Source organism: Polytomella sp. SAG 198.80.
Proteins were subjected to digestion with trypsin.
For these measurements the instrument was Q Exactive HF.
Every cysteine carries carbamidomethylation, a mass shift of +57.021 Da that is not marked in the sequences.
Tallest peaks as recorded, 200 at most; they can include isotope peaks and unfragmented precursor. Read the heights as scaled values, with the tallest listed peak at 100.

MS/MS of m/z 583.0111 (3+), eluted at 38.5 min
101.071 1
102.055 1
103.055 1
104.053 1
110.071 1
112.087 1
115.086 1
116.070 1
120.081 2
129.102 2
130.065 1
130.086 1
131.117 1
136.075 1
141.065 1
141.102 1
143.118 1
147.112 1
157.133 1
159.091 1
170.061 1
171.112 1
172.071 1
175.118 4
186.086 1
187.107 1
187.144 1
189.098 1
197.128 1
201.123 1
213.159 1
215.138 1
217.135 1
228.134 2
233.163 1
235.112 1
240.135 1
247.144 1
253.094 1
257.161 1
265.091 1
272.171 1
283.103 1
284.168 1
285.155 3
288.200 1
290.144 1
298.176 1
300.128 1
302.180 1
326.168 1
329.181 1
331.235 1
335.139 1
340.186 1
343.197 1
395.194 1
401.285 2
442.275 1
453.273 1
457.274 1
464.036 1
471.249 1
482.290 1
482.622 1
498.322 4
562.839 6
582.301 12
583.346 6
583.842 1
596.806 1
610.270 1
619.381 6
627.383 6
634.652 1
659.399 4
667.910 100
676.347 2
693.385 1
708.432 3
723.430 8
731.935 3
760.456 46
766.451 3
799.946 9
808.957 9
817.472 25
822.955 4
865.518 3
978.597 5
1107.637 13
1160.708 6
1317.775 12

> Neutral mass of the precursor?
Applying (m/z − 1.00728) × 3 yields 1746.011 Da.

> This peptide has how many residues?
15 amino acid residues.

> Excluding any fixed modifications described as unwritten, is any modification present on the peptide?
Nope.

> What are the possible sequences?
LNGQPLELVRPELLR 99%

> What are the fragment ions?
  101.071 immonium Q
  102.055 immonium E
  112.087 immonium R-NH3
  172.071 int. NG
  175.118 y1
  186.086 int. GQ
  213.159 int. LV
  228.134 b2
  257.161 a3
  285.155 b3
  288.200 y2
  300.128 int. NGQ
  340.186 int. PLE
  401.285 y3
  453.273 int. PLEL
  498.322 y8^2
  562.839 y9^2
  619.381 y10^2
  627.383 y5
  659.399 y11-NH3^2
  667.910 y11^2
  723.430 y12-NH3^2
  731.935 y12^2
  760.456 y13^2
  766.451 y6-NH3
  808.957 y14-NH3^2
  817.472 y14^2
  865.518 y7-NH3
  978.597 y8-NH3
  1107.637 y9-NH3
  1317.775 y11-NH3

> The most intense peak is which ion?
The ion at m/z 667.910 is y11^2, corresponding to the last 11 residues (PLELVRPELLR), charge 2+.